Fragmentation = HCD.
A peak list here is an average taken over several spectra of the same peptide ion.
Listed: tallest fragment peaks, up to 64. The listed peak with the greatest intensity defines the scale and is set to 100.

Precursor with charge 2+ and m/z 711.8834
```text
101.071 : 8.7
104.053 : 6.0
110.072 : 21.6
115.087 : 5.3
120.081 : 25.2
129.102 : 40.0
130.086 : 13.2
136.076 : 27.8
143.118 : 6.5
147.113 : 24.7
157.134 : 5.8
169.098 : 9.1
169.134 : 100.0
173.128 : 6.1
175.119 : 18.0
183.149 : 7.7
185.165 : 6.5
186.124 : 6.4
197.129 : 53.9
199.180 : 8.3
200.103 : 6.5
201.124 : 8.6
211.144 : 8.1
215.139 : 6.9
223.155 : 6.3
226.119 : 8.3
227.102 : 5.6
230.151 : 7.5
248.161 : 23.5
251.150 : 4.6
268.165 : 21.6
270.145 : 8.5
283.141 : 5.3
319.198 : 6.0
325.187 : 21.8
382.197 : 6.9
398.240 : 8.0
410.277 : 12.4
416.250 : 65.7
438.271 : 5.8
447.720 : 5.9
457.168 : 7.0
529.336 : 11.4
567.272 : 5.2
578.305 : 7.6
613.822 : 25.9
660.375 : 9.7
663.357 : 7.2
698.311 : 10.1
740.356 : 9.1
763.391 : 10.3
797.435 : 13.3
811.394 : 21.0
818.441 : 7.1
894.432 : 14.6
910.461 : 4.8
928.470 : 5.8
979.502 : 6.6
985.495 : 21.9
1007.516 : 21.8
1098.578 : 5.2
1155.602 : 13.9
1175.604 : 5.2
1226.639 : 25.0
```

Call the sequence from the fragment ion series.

Converting the precursor at m/z 711.8834 (2+) to neutral mass gives 1421.752 Da.

Reading the y ions from the C-terminus, with water plus a proton (19.018) as the start:
y1 147.113: +128.095 = K
y2 248.161: +101.048 = T
y3 319.198: +71.037 = A
y4 416.250: +97.052 = P
y5 529.336: +113.086 = L/I
y6 660.375: +131.039 = M
y7 797.435: +137.060 = H
y8 928.470: +131.035 = M
y9 985.495: +57.025 = G
y10 1098.578: +113.083 = L/I
y11 1155.602: +57.024 = G
y12 1226.639: +71.037 = A
Delta (MH+ - last y): 196.12 = tentatively P + V, order unknown

For the b series, read from the N-terminus and start from a proton (1.007):
b2 197.129: +196.122 = tentatively P + V, order unknown
b3 268.165: +71.036 = A
b4 325.187: +57.022 = G
b5 438.271: +113.084 = L/I
b? 763.391: +325.120 = an unresolved gap
b? 894.432: +131.041 = M
b? 1007.516: +113.084 = L/I
b? 1175.604: +168.088 = tentatively A + P, order unknown
Interval from the last b ion to the full peptide (MH+ less H2O): 229.14 = tentatively K + T, order unknown

Result: [196.122 Da]AGLGMHMLPATK, incomplete where a mass is shown. Any L could be I.

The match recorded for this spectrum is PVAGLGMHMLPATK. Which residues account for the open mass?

PV weighs 196.121, for the gap of 196.122.
Calculated mass 1421.752 Da; observed 1421.752 Da.

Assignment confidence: secure
Annotation: imm M 104.053 | imm H 110.072 | y_1-H2O 129.102 | y_1-NH3 130.086 | y_1 147.113 | internal PA 169.098 | a_2 169.134 | internal LP-CO 183.149 | b_2 197.129 | internal LP 211.144 | y_2-H2O 230.151 | y_2 248.161 | b_3 268.165 | internal PAT 270.145 | y_3 319.198 | b_4 325.187 | b_8++ 382.197 | y_4-H2O 398.240 | a_5 410.277 | y_4 416.250 | b_5 438.271 | b_9++ 447.720 | internal GMHM 457.168 | y_5 529.336 | y_11++ 578.305 | y_12++ 613.822 | y_6 660.375 | y_13++ 663.357 | b_8 763.391 | y_7 797.435 | b_9 894.432 | y_8-H2O 910.461 | y_8 928.470 | y_9 985.495 | b_10 1007.516 | y_10 1098.578 | y_11 1155.602 | b_12 1175.604 | y_12 1226.639